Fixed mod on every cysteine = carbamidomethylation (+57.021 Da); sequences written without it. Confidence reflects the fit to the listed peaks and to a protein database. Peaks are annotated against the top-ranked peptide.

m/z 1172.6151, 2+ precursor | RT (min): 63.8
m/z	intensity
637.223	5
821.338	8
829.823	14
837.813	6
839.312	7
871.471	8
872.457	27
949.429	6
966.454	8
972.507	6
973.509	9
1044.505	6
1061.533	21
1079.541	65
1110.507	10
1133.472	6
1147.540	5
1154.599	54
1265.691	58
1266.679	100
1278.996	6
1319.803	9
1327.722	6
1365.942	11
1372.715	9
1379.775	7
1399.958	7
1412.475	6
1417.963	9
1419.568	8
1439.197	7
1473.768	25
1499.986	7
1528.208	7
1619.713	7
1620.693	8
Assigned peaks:
871.471 y8
972.507 y9
1265.691 y12
966.454 b8
1079.541 b9
1372.715 b12
1473.768 b13
949.429 b8-NH3
1061.533 b9-H2O
Interpretation: ISFNDIEFLPPVTPPNNVIAF
Match confidence: 0.60
Observed mass: 2343.216 Da

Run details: Source organism: Staphylococcus aureus. Sample details: strain: USA300 JE2; material: cells; medium: tryptic soy agar with 100 mM MgCl2; time: 24 h growth; extract: streptavidin enrichment of probe-labelled proteins. Protein cleavage by trypsin. Peptides were fragmented with CID and the spectra were recorded on LTQ Orbitrap.